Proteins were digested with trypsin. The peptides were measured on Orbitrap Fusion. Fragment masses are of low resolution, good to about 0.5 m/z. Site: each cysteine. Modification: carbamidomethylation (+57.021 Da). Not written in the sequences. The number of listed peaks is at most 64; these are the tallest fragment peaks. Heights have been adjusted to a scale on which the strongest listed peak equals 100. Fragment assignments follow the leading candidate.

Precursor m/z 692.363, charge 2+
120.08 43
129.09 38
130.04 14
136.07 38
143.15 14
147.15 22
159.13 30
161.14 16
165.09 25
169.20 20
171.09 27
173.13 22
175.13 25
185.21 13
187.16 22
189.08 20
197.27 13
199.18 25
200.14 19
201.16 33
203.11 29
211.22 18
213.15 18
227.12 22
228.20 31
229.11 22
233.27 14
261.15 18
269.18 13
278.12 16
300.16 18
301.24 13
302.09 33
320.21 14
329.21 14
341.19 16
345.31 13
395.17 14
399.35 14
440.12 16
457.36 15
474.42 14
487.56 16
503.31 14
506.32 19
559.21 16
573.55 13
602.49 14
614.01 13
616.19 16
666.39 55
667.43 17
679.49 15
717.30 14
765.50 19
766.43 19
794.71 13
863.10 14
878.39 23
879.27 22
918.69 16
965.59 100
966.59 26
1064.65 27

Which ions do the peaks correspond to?
  147.15 y1
  503.31 y4
  666.39 y5
  765.50 y6
  878.39 y7
  965.59 y8
  1064.65 y9
  189.08 b2
  320.21 b3
  506.32 b5
  129.09 y1-H2O
  171.09 b2-H2O
  302.09 b3-H2O
  161.14 a2
  136.07 Imm-Y
  667.43 y5 M+1
  966.59 y8 M+1

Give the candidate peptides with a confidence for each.
TSMVSLVYNIEK
Match confidence: very high, 99%

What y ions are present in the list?
y1, y4, y5, y6, y7, y8 and y9.

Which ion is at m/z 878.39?
At m/z 878.39 the ion is y7, which denotes the last 7 residues (LVYNIEK), charge 1+.

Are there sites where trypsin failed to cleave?
None present.

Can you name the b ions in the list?
b2, b3 and b5.